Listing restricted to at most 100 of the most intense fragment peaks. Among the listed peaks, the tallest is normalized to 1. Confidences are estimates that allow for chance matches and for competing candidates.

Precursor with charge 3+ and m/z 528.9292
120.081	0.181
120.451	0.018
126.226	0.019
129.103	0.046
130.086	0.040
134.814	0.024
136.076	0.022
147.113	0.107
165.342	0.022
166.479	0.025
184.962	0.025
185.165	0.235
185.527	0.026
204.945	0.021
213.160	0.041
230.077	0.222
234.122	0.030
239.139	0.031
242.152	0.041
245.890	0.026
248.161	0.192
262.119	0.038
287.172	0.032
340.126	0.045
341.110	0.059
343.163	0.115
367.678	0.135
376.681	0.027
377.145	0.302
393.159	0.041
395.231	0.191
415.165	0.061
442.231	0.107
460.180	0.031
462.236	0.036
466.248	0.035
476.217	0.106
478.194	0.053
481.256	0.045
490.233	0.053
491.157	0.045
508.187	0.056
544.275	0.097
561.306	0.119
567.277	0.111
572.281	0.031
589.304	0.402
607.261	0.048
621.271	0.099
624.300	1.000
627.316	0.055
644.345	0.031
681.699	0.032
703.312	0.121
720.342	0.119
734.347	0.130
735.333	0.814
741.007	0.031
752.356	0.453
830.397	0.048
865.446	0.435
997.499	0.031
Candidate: VIDNFMIQGGDFTK (near certain, 99%)
Calculated monoisotopic mass: 1583.7654 Da
Precursor error: +0.2 ppm
Explained intensity: 82%
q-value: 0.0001
Observed mass: 1583.766 Da
Annotated peaks: 120.081 (F immonium), 129.103 (y(1)-H2O), 130.086 (y(1)-NH3), 147.113 (y(1)), 185.165 (a(2)), 213.160 (b(2)), 230.077 (internal DN), 234.122 (internal NF-CO), 242.152 (internal IQ), 248.161 (y(2)), 262.119 (internal NF), 343.163 (internal IDN), 367.678 (y(7)-H2O++), 376.681 (y(7)++), 377.145 (internal DNF), 393.159 (internal NFM), 395.231 (y(3)), 442.231 (b(4)), 490.233 (y(9)-NH3++), 508.187 (internal DNFM), 561.306 (a(5)), 567.277 (y(5)), 572.281 (y(10)++), 589.304 (b(5)), 624.300 (y(6)), 703.312 (b(6)-NH3), 720.342 (b(6)), 734.347 (y(7)-H2O), 735.333 (y(7)-NH3), 752.356 (y(7)), 865.446 (y(8))

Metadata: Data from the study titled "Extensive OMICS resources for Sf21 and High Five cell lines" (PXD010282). The study's record names Spodoptera frugiperda and Trichoplusia ni. The sample: strain: High Five; material: cells; extract: tryptic peptides, high pH reversed-phase prefractionated; method: MaxQuant Andromeda peak list, HCD FTMS. Digestion enzyme: trypsin. Fragment m/z values are singly charged equivalents where a charge could be assigned, and as recorded otherwise.